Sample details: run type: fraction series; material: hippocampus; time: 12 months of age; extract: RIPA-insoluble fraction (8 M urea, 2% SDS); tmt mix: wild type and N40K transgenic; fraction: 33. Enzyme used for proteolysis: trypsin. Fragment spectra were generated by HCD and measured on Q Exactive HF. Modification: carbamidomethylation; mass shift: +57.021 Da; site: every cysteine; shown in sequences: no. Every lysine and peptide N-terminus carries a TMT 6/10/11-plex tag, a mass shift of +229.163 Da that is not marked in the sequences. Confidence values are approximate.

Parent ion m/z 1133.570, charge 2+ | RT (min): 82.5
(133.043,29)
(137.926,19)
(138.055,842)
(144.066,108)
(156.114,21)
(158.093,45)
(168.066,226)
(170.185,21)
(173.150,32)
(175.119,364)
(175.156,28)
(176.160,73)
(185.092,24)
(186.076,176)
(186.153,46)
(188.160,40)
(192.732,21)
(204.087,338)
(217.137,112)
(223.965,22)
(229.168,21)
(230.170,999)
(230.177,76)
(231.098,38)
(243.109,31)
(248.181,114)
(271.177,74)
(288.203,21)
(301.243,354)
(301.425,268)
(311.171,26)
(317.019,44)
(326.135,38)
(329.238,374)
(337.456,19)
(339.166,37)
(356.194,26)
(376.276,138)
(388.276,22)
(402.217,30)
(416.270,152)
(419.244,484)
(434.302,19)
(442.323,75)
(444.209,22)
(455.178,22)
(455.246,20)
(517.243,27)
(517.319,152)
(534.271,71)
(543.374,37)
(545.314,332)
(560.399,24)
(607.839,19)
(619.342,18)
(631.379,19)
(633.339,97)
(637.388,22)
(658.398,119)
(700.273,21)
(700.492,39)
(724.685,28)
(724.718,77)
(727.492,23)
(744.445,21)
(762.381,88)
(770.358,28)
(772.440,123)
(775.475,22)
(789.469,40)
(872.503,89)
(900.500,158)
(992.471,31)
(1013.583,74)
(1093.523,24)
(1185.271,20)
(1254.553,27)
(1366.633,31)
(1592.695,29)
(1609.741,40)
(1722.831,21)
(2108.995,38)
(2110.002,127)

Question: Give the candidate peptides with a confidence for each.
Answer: VSELNQLCTTEEVDMIR
Probability: 99%

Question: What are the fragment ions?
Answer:
immonium C(cam) 133.043
y1-NH3 158.093
y1 175.119
intact tag 230.170
y2-NH3 271.177
y2 288.203
a1 301.243
b1 329.238
int. LNQ 356.194
a2 388.276
y3-NH3 402.217
b2 416.270
y3 419.244
int. SELN 444.209
y4-NH3 517.243
a3 517.319
y4 534.271
b3 545.314
y5 633.339
b4 658.398
a5 744.445
y6 762.381
b5 772.440
a6 872.503
b6 900.500
y8 992.471
b7 1013.583
y9 1093.523
y11 1366.633